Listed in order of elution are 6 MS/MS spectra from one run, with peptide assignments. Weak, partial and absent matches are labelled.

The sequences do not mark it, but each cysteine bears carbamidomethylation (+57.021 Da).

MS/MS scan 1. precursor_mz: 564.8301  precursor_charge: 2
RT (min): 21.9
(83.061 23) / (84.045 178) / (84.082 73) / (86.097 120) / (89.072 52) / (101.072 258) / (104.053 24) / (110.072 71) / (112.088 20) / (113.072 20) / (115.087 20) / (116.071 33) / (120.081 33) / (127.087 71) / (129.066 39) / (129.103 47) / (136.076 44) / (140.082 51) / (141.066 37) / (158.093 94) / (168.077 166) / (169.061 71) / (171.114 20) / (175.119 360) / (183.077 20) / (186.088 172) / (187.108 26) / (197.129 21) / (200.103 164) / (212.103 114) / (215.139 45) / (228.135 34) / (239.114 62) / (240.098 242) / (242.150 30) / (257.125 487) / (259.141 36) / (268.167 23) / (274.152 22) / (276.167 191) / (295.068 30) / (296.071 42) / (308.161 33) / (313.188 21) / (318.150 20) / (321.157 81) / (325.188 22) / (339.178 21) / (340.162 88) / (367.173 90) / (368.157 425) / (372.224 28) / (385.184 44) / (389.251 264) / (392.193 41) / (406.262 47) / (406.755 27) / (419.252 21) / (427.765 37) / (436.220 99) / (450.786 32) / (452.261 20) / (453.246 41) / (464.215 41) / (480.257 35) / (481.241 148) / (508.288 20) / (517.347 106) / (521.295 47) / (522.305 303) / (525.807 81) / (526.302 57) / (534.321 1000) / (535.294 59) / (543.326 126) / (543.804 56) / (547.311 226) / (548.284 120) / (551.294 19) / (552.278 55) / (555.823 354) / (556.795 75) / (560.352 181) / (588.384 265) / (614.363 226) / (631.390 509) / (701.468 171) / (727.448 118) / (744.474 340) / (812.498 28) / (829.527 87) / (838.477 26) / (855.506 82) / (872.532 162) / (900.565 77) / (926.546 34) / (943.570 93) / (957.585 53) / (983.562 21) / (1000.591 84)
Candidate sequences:
#1 QGAQLAK(carb)LTR - very likely
Bonds covered: 9 of 9
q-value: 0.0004
Peaks accounted for: Q-17 immonium 84.05; L/I immonium 86.10; a1 101.07; R-17 immonium 112.09; int GA 129.07; a2 158.09; b2-18 168.08; b2-17 169.06; y1 175.12; b2 186.09; int LT-18 197.13; int AQ 200.10; int LT 215.14; b3-18 239.11; b3-17 240.10; int QL 242.15; b3 257.13; y2-17 259.14; y2 276.17; int AQL 313.19; b4-18 367.17; b4-17 368.16; y3-17 372.22; b4 385.18; y3 389.25; y7-18^2+ 427.77; b5-18 480.26; b5-17 481.24; y4-17 543.33; b6-18 551.29; b6-17 552.28; precursor-18^2+ 555.82; y4 560.35; y5-17 614.36; y5 631.39; y6-17 727.45; y6 744.47; y7-17 855.51; y7 872.53; y8-17 926.55; y8 943.57; y9-17 983.56; y9 1000.59

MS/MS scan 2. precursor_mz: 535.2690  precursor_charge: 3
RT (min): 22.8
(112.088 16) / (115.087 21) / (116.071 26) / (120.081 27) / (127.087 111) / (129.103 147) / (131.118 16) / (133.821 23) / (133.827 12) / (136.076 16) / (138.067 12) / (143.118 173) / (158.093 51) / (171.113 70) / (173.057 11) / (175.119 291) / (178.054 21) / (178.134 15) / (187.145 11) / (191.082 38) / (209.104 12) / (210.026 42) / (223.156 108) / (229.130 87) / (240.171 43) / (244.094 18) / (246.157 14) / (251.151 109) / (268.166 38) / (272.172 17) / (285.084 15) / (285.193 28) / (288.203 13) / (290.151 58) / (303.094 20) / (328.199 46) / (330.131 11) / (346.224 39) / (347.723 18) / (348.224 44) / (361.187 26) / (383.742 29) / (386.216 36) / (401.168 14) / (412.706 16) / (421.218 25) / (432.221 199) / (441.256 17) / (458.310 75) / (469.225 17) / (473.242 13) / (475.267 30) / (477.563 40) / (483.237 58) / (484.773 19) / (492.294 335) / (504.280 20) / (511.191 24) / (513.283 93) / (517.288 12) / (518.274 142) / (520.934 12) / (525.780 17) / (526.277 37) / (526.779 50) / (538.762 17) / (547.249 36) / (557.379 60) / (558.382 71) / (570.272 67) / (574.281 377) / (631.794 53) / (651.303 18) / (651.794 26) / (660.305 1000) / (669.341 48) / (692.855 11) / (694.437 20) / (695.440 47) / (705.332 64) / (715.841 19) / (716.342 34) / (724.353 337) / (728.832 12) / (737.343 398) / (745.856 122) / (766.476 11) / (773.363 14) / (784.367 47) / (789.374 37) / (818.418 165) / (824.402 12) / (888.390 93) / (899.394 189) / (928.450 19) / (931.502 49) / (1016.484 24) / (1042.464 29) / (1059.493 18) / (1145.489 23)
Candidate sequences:
#1 IK(carb)GDAMREIDQER - likely
#2 (carb)-IKGDAMREIDQER - long shot
Same sequence; the site is what is uncertain.
Peaks accounted for for the leading candidate: R-17 immonium 112.09; y1-17 158.09; int GD 173.06; y1 175.12; int K(carb)G 229.13; int DQ 244.09; b2-17 268.17; b2 285.19; y3 432.22; y7^2+ 473.24; y8^2+ 538.76; y4 547.25; y9^2+ 574.28; y10^2+ 631.79; y11-18^2+ 651.30; y11-17^2+ 651.79; y11^2+ 660.31; y12-17^2+ 737.34; y12^2+ 745.86; y6 789.37; y7-17 928.45; y8-17 1059.49

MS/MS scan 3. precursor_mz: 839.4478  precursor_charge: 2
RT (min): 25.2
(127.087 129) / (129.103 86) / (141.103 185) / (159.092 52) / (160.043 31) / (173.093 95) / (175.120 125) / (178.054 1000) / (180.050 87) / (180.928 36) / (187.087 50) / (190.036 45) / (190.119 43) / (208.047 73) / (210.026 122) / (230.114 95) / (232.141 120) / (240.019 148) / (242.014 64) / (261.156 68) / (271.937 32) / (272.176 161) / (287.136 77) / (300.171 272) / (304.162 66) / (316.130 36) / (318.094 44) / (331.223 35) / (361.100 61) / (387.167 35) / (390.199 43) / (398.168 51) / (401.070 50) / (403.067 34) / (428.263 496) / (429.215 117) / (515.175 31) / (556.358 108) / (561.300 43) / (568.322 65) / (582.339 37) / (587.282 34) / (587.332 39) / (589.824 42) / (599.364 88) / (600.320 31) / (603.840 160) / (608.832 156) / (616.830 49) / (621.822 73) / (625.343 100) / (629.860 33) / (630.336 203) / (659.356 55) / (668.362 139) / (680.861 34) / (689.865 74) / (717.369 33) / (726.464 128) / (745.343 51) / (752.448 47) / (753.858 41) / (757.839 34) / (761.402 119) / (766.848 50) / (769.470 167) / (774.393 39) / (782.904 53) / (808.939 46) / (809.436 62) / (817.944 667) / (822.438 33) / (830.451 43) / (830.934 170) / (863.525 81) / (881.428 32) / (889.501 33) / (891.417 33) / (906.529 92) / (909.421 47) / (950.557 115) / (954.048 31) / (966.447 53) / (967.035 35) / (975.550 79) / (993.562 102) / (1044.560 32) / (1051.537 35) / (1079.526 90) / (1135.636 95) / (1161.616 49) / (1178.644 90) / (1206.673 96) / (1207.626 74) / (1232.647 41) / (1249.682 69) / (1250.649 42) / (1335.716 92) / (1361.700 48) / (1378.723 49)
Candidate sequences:
#1 LWEAGQSHGIK(carb)PVGR - very likely
Bonds covered: 12 of 14
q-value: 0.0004
Peaks accounted for: W immonium 159.09; y1 175.12; y2 232.14; a2 272.18; b2 300.17; int WEA 387.17; y4 428.26; b3 429.22; y5-17 582.34; y11^2+ 589.82; y5 599.36; y12-17^2+ 616.83; y12^2+ 625.34; y13-18^2+ 680.86; y13^2+ 689.87; y7-17 752.45; y7 769.47; y14-17^2+ 774.39; y14^2+ 782.90; precursor-17^2+ 830.93; a8 881.43; y8-17 889.50; b8-18 891.42; y8 906.53; b8 909.42; b9 966.45; y9-18 975.55; y9 993.56; a10 1051.54; b10 1079.53; y11-17 1161.62; y11 1178.64; y12-17 1232.65; y12 1249.68; y13-17 1361.70; y13 1378.72

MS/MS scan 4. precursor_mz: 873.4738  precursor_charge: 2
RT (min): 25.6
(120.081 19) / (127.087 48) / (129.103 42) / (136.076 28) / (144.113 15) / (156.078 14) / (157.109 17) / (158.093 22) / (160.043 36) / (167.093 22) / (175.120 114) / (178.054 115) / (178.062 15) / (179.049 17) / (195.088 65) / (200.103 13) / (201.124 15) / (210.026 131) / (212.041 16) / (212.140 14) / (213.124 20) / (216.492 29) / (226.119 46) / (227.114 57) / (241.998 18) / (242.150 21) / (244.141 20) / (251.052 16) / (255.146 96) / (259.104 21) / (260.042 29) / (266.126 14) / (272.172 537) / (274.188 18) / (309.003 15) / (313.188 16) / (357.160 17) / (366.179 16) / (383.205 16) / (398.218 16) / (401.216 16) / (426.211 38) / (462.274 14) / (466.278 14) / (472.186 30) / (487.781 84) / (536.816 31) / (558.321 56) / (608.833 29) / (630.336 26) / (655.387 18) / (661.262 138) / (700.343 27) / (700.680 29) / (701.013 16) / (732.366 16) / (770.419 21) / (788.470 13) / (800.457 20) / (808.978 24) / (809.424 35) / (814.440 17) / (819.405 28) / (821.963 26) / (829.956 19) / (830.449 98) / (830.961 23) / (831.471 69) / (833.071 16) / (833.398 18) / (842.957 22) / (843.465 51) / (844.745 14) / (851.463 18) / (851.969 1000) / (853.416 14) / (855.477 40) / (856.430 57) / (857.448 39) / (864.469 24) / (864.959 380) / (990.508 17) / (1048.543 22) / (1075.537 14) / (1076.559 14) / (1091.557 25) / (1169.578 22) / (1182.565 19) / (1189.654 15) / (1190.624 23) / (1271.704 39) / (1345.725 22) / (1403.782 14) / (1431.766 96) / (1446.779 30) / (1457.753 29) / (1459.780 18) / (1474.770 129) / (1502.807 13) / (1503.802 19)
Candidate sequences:
#1 SRAGAIVTK(carb)SMTVEPR - very likely
Bonds covered: 11 of 15
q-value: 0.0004
Peaks accounted for: y1-18 157.11; y1-17 158.09; y1 175.12; int AGA 200.10; b2-17 227.11; int GAI 242.15; b2 244.14; y2-17 255.15; y2 272.17; int AGAI 313.19; y3-18 383.21; y3 401.22; b5-17 426.21; b7 655.39; y6 732.37; y7 819.41; y15^2+ 829.96; precursor-18^2+ 864.47; precursor-17^2+ 864.96; y8 990.51; y9 1091.56; y10 1190.62; b13 1345.73; y13 1431.77; a14 1446.78; b14-17 1457.75; b14 1474.77; y14 1502.81; y14 iso1 1503.80

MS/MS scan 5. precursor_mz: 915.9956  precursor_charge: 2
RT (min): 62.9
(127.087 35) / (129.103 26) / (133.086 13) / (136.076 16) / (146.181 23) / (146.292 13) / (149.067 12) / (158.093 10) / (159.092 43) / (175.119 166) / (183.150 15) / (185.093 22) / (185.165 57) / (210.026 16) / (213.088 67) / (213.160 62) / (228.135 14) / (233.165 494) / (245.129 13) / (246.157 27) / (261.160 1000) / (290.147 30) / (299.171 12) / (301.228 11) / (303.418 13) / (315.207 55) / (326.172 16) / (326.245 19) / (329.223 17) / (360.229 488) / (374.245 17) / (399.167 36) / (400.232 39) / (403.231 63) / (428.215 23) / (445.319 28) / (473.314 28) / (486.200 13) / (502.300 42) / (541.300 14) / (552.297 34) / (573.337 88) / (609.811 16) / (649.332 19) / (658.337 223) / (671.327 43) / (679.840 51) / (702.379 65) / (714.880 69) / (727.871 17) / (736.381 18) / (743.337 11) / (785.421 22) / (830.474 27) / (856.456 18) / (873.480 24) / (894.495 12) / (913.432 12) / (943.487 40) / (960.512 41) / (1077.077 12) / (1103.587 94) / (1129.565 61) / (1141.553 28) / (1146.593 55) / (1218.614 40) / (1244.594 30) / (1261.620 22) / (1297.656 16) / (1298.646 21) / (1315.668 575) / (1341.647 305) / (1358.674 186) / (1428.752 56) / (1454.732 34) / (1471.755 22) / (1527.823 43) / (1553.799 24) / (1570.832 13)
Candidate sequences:
#1 FIVLPDWSK(carb)EAVLDR - very likely
Bonds covered: 13 of 14
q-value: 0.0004
Peaks accounted for: y1-17 158.09; W immonium 159.09; y1 175.12; int PD-28 185.09; int IV-28 185.17; int PD 213.09; int IV 213.16; a2 233.17; b2 261.16; y2 290.15; int LPD 326.17; int IVL 326.25; b3 360.23; int PDW 399.17; y3 403.23; a4 445.32; b4 473.31; int PDWS 486.20; y4 502.30; y5 573.34; y11-17^2+ 671.33; y11^2+ 679.84; y6 702.38; b12^2+ 714.88; y12-17^2+ 727.87; y12^2+ 736.38; y7-17 856.46; y7 873.48; y8-17 943.49; y8 960.51; y9-17 1129.57; y9 1146.59; y10-17 1244.59; y10 1261.62; y11-17 1341.65; y11 1358.67; b12 1428.75; y12-17 1454.73; y12 1471.76; y13-17 1553.80; y13 1570.83

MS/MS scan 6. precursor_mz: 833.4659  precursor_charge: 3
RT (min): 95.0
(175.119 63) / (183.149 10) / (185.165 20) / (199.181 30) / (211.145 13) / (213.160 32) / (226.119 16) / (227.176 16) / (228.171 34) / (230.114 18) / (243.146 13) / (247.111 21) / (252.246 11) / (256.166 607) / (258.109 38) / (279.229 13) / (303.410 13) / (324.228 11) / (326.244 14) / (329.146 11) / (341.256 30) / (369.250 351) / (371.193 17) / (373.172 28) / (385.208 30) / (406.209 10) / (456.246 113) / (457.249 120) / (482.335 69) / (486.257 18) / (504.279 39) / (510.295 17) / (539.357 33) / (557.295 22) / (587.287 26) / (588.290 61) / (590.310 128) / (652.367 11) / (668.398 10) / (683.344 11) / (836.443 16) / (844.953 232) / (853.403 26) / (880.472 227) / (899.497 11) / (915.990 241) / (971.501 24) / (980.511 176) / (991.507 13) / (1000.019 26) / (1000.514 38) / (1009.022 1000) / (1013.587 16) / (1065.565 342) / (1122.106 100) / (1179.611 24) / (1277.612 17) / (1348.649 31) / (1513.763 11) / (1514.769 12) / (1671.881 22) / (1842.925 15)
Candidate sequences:
#1 (carb)-LVLIGEAAPLIADAVRGYESIER - very likely
Bonds covered: 12 of 22
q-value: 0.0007
Peaks accounted for: y1 175.12; int PL-28 183.15; int VL-28 185.17; int LI-28 199.18; int PL 211.15; int VL 213.16; int LI 227.18; a2 228.17; b2 256.17; int GEA 258.11; int PLI 324.23; int VLI 326.24; int GEAA 329.15; a3 341.26; b3 369.25; int IGEA 371.19; b4 482.34; y4 504.28; int PLIAD 510.30; b5 539.36; y10^2+ 590.31; b6 668.40; y12^2+ 683.34; y15-17^2+ 836.44; y15^2+ 844.95; y7 853.40; y16^2+ 880.47; y17^2+ 915.99; y18-18^2+ 971.50; y18^2+ 980.51; y19-18^2+ 1000.02; y19-17^2+ 1000.51; y19^2+ 1009.02; y20^2+ 1065.57; y21^2+ 1122.11; y10 1179.61; y11-17 1277.61; y12-17 1348.65; y15-17 1671.88

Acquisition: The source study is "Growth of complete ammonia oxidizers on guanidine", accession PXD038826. The sample comes from Candidatus Nitrospira inopinata. Digestion of the proteins employed trypsin. The fragmentation method was HCD, and the measurements were made on Q Exactive HF.